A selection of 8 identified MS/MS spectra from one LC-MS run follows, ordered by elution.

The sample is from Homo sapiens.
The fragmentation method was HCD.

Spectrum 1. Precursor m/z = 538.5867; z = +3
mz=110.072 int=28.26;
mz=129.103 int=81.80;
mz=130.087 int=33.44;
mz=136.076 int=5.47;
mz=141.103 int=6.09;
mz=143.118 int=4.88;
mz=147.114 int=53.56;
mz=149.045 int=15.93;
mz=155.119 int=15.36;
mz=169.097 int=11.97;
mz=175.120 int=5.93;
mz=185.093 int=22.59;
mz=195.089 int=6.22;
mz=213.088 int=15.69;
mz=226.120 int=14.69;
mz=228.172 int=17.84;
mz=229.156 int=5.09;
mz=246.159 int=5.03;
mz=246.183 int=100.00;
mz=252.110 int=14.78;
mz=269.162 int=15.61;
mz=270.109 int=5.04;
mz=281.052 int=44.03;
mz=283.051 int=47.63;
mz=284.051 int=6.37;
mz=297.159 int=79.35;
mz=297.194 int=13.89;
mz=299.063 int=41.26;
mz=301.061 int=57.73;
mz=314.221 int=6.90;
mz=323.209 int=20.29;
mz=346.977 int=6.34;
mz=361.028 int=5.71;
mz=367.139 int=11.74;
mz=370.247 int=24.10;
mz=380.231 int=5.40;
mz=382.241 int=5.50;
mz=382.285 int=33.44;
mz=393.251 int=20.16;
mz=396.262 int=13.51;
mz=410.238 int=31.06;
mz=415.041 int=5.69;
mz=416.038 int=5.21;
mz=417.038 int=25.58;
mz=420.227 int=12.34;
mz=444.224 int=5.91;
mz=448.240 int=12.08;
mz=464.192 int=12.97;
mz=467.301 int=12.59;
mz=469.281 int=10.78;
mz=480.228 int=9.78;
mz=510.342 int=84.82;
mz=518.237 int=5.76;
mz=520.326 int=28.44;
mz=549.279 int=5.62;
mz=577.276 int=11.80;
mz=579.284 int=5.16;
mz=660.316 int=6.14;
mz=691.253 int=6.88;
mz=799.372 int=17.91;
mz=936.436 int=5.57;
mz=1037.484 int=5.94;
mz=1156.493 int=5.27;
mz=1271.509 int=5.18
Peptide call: PDGGHLTHGYMSDVK
Conf.: very strong
Precursor mass error: +4.9 ppm; Stretches of unproven order: P1-D2, G4-H5, G9-Y10, S12-D13
Assignments:
147.114,y1
246.183,y2
448.240,y4
579.284,y5
799.372,y7
936.436,y8
1037.484,y9
213.088,b2
270.109,b3
464.192,b5
577.276,b6
518.237,b10²⁺
129.103,y1-H2O
130.087,y1-NH3
228.172,y2-H2O
229.156,y2-NH3
660.316,b7-H2O
185.093,a2
549.279,a6
252.110,GGH internal
367.139,DGGH internal
110.072,H immonium
136.076,Y immonium

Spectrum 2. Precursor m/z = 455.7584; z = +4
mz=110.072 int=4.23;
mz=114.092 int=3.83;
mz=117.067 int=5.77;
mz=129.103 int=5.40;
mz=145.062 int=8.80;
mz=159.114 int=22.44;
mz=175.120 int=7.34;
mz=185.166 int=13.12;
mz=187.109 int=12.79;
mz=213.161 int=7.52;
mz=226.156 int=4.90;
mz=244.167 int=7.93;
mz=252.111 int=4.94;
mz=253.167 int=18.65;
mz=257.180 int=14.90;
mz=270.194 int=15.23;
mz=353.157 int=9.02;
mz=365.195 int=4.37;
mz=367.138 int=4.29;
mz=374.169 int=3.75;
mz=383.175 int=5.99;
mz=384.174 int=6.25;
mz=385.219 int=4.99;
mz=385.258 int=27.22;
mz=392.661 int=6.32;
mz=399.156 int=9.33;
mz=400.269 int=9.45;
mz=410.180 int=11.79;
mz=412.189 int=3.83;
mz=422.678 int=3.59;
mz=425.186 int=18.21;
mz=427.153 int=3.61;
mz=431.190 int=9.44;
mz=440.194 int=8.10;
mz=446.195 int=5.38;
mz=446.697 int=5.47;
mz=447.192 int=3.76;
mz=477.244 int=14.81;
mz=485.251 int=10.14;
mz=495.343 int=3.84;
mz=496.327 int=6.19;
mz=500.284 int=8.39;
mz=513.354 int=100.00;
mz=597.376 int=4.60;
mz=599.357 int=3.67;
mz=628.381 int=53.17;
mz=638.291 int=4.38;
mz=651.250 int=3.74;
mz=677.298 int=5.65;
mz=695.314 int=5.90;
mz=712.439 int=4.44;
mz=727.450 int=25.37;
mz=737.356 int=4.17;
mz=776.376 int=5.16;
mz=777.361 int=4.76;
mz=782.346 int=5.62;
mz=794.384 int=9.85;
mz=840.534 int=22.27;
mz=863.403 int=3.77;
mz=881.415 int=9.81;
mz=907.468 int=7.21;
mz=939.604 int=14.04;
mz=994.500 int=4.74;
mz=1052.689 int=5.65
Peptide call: VSGGTDNHLVLVDLRPK
Conf.: very strong
Precursor mass error: +5.1 ppm; Stretches of unproven order: V1-S2, G3-H8, P16-K17
Assignments:
244.167,y2
400.269,y3
513.354,y4
257.180,y4²⁺
628.381,y5
727.450,y6
840.534,y7
939.604,y8
1052.689,y9
187.109,b2
881.415,b9
129.103,y1-H2O
226.156,y2-H2O
495.343,y4-H2O
496.327,y4-NH3
863.403,b9-H2O
159.114,a2
117.067,SG-CO internal
145.062,SG internal
185.166,LV-CO internal
213.161,LV internal
252.111,NH internal
270.194,LR internal
365.195,NHL internal
367.138,DNH internal
385.219,DLR internal
110.072,H immonium

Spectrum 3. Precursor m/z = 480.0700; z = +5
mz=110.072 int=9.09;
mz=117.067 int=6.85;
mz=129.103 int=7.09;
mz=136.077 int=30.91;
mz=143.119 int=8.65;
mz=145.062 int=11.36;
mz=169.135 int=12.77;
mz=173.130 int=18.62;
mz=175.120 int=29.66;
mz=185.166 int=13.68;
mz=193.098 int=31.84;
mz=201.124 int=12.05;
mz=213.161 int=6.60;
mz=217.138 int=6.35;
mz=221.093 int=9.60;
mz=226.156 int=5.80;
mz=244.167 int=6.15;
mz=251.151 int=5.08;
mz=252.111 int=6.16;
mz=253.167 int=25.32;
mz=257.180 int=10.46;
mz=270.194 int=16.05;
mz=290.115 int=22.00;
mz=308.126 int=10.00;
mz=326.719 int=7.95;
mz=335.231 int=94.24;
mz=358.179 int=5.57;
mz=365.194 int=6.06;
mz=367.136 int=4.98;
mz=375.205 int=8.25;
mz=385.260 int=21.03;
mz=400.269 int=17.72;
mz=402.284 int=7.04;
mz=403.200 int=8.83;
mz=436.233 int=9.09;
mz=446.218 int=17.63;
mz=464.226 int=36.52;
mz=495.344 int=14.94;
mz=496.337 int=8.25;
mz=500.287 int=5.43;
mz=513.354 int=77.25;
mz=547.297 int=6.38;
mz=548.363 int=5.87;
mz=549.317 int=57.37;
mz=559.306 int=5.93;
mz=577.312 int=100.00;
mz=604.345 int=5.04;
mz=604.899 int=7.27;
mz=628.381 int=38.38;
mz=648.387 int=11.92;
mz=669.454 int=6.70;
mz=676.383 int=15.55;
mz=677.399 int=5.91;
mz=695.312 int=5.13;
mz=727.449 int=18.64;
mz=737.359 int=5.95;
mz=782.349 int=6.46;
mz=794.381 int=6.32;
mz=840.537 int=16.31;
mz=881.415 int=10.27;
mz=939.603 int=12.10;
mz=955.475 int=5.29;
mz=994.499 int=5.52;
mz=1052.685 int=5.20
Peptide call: RGYSLVSGGTDNHLVLVDLRPK
Conf.: very strong
Precursor mass error: +6.8 ppm; Stretches of unproven order: R1-S4, S7-H13, P21-K22
Assignments:
244.167,y2
400.269,y3
513.354,y4
257.180,y4²⁺
628.381,y5
727.449,y6
840.537,y7
939.603,y8
1052.685,y9
464.226,b4
577.312,b5
676.383,b6
129.103,y1-H2O
226.156,y2-H2O
495.344,y4-H2O
446.218,b4-H2O
559.306,b5-H2O
436.233,a4
549.317,a5
648.387,a6
117.067,SG-CO internal
145.062,SG internal
173.130,SL-CO internal
185.166,LV-CO internal
193.098,GY-CO internal
201.124,SL internal
213.161,LV internal
221.093,GY internal
251.151,HL internal
252.111,NH internal
270.194,LR internal
290.115,GYS-H2O internal
308.126,GYS internal
365.194,NHL internal
367.136,DNH internal
110.072,H immonium
136.077,Y immonium

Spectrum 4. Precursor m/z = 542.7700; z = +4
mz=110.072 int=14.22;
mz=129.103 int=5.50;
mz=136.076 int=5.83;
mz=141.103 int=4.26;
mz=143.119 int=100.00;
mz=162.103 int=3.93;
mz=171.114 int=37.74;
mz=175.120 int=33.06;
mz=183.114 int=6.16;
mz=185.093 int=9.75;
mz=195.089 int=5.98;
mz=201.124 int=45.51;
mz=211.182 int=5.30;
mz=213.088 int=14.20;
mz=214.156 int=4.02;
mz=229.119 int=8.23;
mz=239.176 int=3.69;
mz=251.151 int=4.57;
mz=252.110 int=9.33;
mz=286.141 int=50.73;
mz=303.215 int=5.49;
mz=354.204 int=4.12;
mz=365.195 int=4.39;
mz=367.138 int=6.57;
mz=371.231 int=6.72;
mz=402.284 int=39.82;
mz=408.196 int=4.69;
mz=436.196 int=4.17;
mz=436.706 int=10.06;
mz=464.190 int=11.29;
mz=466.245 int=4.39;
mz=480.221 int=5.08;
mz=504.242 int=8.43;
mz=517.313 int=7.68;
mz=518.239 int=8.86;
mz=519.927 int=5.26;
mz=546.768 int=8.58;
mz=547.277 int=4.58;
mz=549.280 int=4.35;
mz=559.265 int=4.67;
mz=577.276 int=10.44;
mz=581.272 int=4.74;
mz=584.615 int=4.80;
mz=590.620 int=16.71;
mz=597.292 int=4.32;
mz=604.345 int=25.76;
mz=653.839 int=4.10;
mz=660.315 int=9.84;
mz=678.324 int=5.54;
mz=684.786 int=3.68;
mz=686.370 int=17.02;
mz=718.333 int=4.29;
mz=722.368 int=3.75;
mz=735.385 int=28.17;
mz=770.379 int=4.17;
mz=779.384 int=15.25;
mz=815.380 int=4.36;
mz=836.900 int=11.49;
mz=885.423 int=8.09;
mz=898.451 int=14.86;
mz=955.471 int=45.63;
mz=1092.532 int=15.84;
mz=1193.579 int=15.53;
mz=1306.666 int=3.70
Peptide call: GLDLPDGGHLTHGYMSDVKR
Conf.: very strong
Precursor mass error: +1.3 ppm; Stretches of unproven order: G1-L2
Assignments:
175.120,y1
303.215,y2
402.284,y3
517.313,y4
604.345,y5
735.385,y6
898.451,y7
955.471,y8
1092.532,y9
546.768,y9²⁺
1193.579,y10
597.292,y10²⁺
1306.666,y11
653.839,y11²⁺
722.368,y12²⁺
779.384,y14²⁺
519.927,y14³⁺
836.900,y15²⁺
885.423,y16²⁺
590.620,y16³⁺
171.114,b2
286.141,b3
770.379,y14-H2O²⁺
143.119,a2
185.093,PD-CO internal
195.089,GH internal
201.124,LD-CO internal
213.088,PD internal
229.119,LD internal
251.151,HL internal
252.110,GGH internal
365.195,GGHL internal
367.138,DGGH internal
464.190,PDGGH internal
577.276,PDGGHL internal
110.072,H immonium
136.076,Y immonium

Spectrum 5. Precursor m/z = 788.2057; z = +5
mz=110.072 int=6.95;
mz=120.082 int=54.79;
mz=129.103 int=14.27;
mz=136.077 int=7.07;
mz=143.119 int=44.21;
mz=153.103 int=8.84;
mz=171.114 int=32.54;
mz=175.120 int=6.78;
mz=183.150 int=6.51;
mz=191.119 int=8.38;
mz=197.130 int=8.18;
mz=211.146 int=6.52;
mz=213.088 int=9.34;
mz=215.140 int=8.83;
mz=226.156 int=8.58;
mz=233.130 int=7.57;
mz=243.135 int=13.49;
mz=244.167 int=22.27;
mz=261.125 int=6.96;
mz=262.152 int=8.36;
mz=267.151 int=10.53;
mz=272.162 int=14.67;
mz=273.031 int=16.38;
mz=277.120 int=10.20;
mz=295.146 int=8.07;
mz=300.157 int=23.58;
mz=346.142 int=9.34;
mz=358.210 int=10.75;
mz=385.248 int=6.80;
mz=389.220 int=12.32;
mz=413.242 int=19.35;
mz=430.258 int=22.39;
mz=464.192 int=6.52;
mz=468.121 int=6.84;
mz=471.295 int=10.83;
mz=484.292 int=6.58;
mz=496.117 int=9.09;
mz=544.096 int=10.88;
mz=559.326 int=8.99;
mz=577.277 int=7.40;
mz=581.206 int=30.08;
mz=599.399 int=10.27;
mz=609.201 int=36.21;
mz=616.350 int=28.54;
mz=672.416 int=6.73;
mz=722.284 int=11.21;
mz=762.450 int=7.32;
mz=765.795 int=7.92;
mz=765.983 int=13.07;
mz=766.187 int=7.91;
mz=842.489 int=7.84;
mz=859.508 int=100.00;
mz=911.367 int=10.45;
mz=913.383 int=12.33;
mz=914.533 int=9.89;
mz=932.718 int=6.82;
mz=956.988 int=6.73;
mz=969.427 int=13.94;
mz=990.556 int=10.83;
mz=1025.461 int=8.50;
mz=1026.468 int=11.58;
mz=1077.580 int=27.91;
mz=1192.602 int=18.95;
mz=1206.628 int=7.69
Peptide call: LPDGGHLTHGYMSDVKRISATSIFFESMPYKLNPK
Conf.: strong
Precursor mass error: +5.5 ppm; Stretches of unproven order: L1-P2, D3-H6, L7-F25, Y30-K31, P34-K35
Assignments:
244.167,y2
358.210,y3
471.295,y4
762.450,y6
859.508,y7
430.258,y7²⁺
990.556,y8
1077.580,y9
1206.628,y10
211.146,b2
577.277,b6
129.103,y1-H2O
226.156,y2-H2O
842.489,y7-NH3
183.150,a2
272.162,ISA internal
389.220,PYK internal
464.192,PDGGH internal
616.350,PYKLN internal
110.072,H immonium
120.082,F immonium
136.077,Y immonium

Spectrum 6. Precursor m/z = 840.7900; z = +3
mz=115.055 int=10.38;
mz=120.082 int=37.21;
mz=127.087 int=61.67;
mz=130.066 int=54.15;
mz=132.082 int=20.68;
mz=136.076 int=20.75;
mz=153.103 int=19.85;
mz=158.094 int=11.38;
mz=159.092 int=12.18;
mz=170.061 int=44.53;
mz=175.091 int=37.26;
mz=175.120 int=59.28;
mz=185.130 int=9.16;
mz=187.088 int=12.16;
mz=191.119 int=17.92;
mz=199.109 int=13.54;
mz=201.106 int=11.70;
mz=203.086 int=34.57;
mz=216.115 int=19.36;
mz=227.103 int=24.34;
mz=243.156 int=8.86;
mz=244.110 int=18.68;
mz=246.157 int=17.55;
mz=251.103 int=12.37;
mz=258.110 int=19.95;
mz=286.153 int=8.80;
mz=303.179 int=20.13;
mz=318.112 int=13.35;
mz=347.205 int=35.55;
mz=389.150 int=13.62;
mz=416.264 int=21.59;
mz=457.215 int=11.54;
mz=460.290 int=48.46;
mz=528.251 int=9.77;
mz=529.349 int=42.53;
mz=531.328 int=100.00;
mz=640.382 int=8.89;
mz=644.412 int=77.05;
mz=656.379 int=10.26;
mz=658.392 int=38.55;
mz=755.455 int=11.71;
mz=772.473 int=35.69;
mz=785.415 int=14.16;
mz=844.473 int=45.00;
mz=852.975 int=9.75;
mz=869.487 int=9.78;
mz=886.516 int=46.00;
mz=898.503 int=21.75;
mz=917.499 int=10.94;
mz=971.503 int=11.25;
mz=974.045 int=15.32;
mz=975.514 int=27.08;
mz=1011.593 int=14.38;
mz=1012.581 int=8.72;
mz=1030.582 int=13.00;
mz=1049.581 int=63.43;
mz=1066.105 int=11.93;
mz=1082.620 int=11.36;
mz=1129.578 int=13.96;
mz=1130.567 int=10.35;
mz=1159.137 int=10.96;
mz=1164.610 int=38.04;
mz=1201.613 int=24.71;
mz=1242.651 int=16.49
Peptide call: MPYKLNPKTGLIDYNQLALTAR
Conf.: strong
Precursor mass error: -3.5 ppm; Stretches of unproven order: M1-I12
Assignments:
175.120,y1
246.157,y2
347.205,y3
460.290,y4
531.328,y5
644.412,y6
772.473,y7
886.516,y8
1049.581,y9
1164.610,y10
158.094,y1-NH3
869.487,y8-NH3
201.106,a2
136.076,Y immonium

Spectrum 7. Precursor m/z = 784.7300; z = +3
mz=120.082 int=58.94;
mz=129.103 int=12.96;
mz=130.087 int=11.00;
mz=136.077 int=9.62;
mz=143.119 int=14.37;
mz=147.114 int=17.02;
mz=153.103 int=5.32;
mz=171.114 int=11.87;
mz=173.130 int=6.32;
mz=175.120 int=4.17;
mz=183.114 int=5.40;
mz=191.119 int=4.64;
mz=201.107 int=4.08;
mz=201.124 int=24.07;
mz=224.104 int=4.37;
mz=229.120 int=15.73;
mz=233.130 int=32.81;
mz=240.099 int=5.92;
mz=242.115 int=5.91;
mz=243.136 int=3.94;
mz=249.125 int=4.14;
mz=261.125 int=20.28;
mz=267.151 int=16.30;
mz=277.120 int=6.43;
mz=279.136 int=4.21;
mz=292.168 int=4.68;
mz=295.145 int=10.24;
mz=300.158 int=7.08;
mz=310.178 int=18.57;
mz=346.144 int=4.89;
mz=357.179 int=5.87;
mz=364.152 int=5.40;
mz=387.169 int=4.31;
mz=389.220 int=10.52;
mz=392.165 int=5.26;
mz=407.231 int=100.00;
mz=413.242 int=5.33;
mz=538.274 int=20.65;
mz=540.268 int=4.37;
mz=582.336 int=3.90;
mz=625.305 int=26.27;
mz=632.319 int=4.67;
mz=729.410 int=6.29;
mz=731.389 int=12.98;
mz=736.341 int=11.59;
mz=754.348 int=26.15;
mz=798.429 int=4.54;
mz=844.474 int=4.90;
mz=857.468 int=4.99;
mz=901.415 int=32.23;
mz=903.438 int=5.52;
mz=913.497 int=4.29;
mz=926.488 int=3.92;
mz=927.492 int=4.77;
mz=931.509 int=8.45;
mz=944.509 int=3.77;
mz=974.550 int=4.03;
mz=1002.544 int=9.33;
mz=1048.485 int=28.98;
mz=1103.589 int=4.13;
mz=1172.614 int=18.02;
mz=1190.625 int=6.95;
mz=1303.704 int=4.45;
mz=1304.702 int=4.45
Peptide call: MTDKKKISATSIFFESMPYK
Conf.: strong
Precursor mass error: -9.5 ppm; Stretches of unproven order: M1-I12
Assignments:
147.114,y1
310.178,y2
407.231,y3
538.274,y4
625.305,y5
754.348,y6
901.415,y7
1048.485,y8
129.103,y1-H2O
130.087,y1-NH3
292.168,y2-H2O
389.220,y3-H2O
261.125,y4-NH3²⁺
736.341,y6-H2O
173.130,IS-CO internal
183.114,IS-H2O internal
201.124,IS internal
249.125,FE-CO internal
267.151,FF-CO internal
277.120,FE internal
295.145,FF internal
346.144,FES-H2O internal
364.152,FES internal
392.165,MPY internal
120.082,F immonium
136.077,Y immonium

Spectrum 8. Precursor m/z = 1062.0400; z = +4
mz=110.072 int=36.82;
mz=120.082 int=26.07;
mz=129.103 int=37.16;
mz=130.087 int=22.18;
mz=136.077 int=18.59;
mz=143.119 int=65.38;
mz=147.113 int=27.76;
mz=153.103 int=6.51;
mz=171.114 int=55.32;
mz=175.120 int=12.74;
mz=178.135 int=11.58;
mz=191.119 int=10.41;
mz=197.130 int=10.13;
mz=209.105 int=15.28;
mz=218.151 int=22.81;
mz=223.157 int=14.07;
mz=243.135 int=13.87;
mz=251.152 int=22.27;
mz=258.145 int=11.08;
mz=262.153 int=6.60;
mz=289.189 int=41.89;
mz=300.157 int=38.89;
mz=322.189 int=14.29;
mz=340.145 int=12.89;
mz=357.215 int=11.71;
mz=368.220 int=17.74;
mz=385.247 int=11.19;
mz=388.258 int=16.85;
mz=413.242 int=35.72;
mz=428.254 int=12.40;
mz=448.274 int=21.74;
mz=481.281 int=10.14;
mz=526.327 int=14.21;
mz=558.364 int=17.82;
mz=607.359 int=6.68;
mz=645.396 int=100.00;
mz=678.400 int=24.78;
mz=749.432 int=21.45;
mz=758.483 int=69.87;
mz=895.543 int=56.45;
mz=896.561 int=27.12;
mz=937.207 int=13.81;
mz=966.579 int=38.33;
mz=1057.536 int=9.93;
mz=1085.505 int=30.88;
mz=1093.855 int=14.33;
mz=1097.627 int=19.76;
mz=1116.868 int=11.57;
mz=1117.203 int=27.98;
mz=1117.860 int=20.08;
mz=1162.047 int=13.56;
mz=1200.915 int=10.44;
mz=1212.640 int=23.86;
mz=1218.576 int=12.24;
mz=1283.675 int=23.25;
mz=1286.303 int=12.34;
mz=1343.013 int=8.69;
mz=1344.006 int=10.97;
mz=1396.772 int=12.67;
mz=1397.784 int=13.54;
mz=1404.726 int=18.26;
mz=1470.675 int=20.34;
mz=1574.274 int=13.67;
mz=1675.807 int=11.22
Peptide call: TSAYARLIDYARMREVC[+57.0215]DEVKAHLLADMAHISGLVAAK
Conf.: strong
Precursor mass error: -8.2 ppm; Stretches of unproven order: T1-L24, G33-L34
Assignments:
147.113,y1
218.151,y2
289.189,y3
388.258,y4
558.364,y6
645.396,y7
758.483,y8
895.543,y9
448.274,y9²⁺
966.579,y10
1097.627,y11
1212.640,y12
1283.675,y13
1396.772,y14
129.103,y1-H2O
130.087,y1-NH3
1057.536,parent-H2O⁴⁺
143.119,GL-CO internal
171.114,GL internal
209.105,AH internal
223.157,HL-CO internal
251.152,HL internal
258.145,ISG internal
300.157,LAD internal
322.189,AHL internal
340.145,MAH internal
357.215,EVK internal
413.242,LLAD internal
428.254,EVKA internal
110.072,H immonium
136.077,Y immonium
1397.784,y14 isotope